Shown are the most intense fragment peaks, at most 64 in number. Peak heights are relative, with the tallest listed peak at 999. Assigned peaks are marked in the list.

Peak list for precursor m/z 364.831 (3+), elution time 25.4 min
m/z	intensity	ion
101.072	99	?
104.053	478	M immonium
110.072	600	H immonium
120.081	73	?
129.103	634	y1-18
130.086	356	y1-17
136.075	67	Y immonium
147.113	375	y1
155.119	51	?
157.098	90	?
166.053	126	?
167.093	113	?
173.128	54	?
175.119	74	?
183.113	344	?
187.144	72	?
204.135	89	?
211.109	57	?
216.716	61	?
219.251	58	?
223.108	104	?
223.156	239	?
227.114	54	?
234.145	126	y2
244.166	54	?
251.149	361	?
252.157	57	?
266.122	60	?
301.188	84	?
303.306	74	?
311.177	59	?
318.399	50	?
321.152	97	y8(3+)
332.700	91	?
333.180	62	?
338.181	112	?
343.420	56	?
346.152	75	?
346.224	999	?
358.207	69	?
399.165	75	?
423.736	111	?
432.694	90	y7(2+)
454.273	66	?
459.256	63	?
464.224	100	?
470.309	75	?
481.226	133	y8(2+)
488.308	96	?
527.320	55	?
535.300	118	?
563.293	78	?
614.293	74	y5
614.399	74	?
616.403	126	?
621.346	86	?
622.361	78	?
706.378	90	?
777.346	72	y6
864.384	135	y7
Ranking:
- MPSYNHESK: confident
Monoisotopic mass: 1091.4706 Da

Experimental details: Proteolytic enzyme: trypsin. Fragmentation method: HCD.